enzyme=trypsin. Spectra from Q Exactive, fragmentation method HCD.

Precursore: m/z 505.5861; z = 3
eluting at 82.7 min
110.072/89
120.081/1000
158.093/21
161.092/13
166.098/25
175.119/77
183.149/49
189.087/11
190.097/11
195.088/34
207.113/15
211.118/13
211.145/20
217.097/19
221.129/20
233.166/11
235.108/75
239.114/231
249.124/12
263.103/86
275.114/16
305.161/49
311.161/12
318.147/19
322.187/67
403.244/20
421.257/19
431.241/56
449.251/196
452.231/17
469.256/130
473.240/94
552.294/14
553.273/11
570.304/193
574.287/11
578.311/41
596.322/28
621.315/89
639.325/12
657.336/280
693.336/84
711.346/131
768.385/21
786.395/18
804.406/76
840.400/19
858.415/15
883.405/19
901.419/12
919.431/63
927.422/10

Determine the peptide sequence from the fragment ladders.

Taking the precursor at m/z 505.5861 with its charge of 3+, we get a neutral mass of 1513.736 Da.

Starting from water plus a proton (19.018), the y series reads from the C-terminus:
y1 175.119: +156.101 = R
y2 322.187: +147.068 = F
y3 469.256: +147.069 = F
y4 570.304: +101.048 = T
y5 657.336: +87.032 = S
y6 804.406: +147.070 = F
y7 919.431: +115.025 = D
Subtract the last y ion from the whole peptide (MH+): 595.31 = a gap (residues unknown)

b ladder (N-terminus first), start = proton (1.007):
b2 239.114: +238.107 = a gap (could be H + T, in either order)
b4 449.251: +210.137 = a gap (could be L/I + P, in either order)
b5 596.322: +147.071 = F
b6 711.346: +115.024 = D
b7 858.415: +147.069 = F

So far the sequence reads [238.107 Da][210.137 Da]FDFSTFFR, with masses in place of the unread parts.

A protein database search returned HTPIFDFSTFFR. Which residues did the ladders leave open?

- HT: calculated 238.107, observed 238.107
- PI: calculated 210.137, observed 210.137
Peptide mass: 1513.735 Da (calculated).

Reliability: confident, 99%
Assignments: y1 175.119 | y2 322.187 | y3 469.256 | y4 570.304 | y5 657.336 | y6 804.406 | y7 919.431 | b2 239.114 | b4 449.251 | b5 596.322 | b6 711.346 | b7 858.415 | y1-NH3 158.093 | y2-NH3 305.161 | y3-NH3 452.231 | y4-H2O 552.294 | y4-NH3 553.273 | y5-H2O 639.325 | y6-H2O 786.395 | y7-H2O 901.419 | b4-H2O 431.241 | b5-H2O 578.311 | b6-H2O 693.336 | b7-H2O 840.400 | a2 211.118 | a4 421.257 | ST-CO internal 161.092 | PI-CO internal 183.149 | ST internal 189.087 | FS-CO internal 207.113 | PI internal 211.145 | FS-H2O internal 217.097 | TF-CO internal 221.129 | FS internal 235.108 | TF internal 249.124 | FD internal 263.103 | PIFD internal 473.240 | immonium H 110.072 | immonium F 120.081